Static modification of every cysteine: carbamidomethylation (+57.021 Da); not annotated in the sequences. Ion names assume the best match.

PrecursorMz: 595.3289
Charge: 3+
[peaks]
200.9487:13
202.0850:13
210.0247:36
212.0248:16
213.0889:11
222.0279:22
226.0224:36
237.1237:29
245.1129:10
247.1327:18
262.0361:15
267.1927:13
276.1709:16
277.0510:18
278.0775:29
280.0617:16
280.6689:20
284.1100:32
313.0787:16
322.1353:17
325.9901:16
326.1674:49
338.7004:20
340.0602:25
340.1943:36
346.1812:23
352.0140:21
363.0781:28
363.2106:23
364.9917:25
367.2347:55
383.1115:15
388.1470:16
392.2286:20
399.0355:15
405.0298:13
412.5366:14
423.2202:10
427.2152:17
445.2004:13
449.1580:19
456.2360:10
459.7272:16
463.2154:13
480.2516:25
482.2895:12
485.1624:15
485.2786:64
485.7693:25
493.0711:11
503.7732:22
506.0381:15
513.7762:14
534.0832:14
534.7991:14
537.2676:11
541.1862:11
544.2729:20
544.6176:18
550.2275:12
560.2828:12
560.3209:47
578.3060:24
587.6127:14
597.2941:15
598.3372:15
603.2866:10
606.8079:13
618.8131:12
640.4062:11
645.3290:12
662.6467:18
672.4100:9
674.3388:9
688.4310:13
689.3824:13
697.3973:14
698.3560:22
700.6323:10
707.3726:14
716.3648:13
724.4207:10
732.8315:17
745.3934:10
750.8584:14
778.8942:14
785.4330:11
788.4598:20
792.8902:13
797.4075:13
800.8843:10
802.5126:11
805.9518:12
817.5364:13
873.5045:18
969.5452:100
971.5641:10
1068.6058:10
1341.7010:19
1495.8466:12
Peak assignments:
m/z 560.32: y5
m/z 969.55: y9
m/z 485.28: y9++
m/z 1068.61: y10 +V
m/z 697.40: y13++ +PDI
m/z 603.29: b6
m/z 716.36: b7 +I
m/z 392.23: y7-H2O++
m/z 698.36: b7-H2O
m/z 797.41: b8-H2O
Peptide candidates:
#1 AFATPDIVPALQSQVAR, highly likely, 90%
Calculated monoisotopic mass: 1782.9628 Da | Mass error: +1.1 ppm | Intensity explained: 17% | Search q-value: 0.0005

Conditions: Biological source: Saccharomyces cerevisiae. Recorded for this sample: material: mitochondria. Digestion: trypsin. Tandem mass spectra were obtained on impact II. Where isotope peaks gave a fragment's charge, it was converted to its singly charged m/z.